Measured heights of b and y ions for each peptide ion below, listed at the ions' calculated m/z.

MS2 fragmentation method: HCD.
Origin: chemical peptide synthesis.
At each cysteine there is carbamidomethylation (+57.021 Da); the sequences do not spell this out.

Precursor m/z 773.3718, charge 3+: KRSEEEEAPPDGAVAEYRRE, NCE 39
148.060	50	y1
285.203	70	b2
304.162	90	y2
312.167	200	y4++
315.664	20	b5++
372.235	10	b3
380.185	50	b6++
412.206	50	y6++
444.707	110	b7++
461.741	150	y7++
480.225	70	b8++
497.259	20	y8++
501.278	80	b4
525.770	999	y9++
528.751	80	b9++
583.283	50	y10++
623.326	90	y4
630.321	110	b5
631.810	130	y11++
663.302	50	b12++
680.336	220	y12++
698.821	20	b13++
715.855	90	y13++
752.369	20	y5
759.363	190	b6
780.376	50	y14++
823.406	60	y6
844.897	30	y15++
888.406	420	b7
909.419	30	y16++
922.474	40	y7
959.443	370	b8
1017.456	70	y18++
1050.533	60	y9
1056.496	20	b9
1165.560	30	y10
1262.612	30	y11
1268.575	90	b11

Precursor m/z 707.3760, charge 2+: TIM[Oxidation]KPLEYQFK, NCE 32
147.113	80	y1
215.139	210	b2
294.181	160	y2
362.174	100	b3
422.240	50	y3
462.745	60	y7++
490.269	10	b4
526.792	40	y8++
585.303	140	y4
600.310	170	y9++
656.852	30	y10++
714.346	90	y5
827.430	60	y6
829.449	20	b7
924.483	999	y7
992.512	20	b8
1052.578	170	y8
1120.571	20	b9
1199.613	90	y9

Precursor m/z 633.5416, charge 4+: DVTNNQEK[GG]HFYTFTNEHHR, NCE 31
175.119	490	y1
215.103	999	b2
225.122	110	y3++
312.178	430	y2
316.150	170	b3
346.665	100	y5++
397.189	170	y6++
449.237	420	y3
470.723	120	y7++
496.897	90	y11+++
521.247	310	y8++
577.610	220	y12+++
578.279	390	y4
580.266	769	b13+++
602.778	380	y9++
620.624	160	y13+++
651.962	120	b15+++
663.310	170	y14+++
672.295	80	b6
676.313	390	y10++
692.322	350	y5
701.324	619	y15+++
739.339	659	y16+++
744.842	340	y11++
745.837	170	b11++
773.021	989	y17+++
793.370	539	y6
865.911	230	y12++
930.432	270	y13++
940.438	310	y7
994.462	150	y14++
1041.486	450	y8
1043.475	130	b8
1051.483	360	y15++
1204.549	100	y9

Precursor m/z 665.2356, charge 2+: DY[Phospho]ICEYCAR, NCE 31
175.119	100	y1
246.156	60	y2
359.064	959	b2
406.187	180	y3
429.665	40	y6++
472.148	170	b3
486.207	30	y7++
569.250	350	y4
632.179	10	b4
698.293	350	y5
858.323	999	y6
971.407	480	y7

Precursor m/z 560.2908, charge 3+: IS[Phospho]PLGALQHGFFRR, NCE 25
281.090	240	b2
410.222	20	y6++
474.252	20	y7++
491.227	10	b4
530.794	60	y8++
566.312	60	y9++
594.823	460	y10++
651.365	200	y11++
699.891	999	y12++
783.391	100	y13++